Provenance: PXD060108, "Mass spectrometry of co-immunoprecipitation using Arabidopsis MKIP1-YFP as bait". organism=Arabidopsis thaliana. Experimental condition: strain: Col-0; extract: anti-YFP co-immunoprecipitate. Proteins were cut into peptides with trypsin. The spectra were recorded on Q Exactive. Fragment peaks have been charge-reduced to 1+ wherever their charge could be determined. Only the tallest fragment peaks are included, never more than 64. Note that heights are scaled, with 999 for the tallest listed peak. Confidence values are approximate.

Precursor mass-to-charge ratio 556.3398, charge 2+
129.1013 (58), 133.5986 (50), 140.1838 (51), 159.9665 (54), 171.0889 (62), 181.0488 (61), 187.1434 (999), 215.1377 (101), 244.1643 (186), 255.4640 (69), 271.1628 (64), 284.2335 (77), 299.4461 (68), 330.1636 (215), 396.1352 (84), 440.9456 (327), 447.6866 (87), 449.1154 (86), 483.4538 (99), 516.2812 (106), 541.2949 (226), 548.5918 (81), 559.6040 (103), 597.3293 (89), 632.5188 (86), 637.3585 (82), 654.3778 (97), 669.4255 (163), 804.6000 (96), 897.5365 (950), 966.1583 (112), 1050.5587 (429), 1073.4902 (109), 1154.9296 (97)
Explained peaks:
129.1013  y(1)-H2O
187.1434  a(2)
215.1377  b(2)
244.1643  y(2)
330.1636  b(3)
669.4255  y(6)
897.5365  y(8)
Best match: TIDLLAQIPK (90%)
Theoretical neutral mass: 1110.6649 Da | Precursor error: +0.2 ppm | Bonds covered: 4 of 9 | Observed mass: 1110.665 Da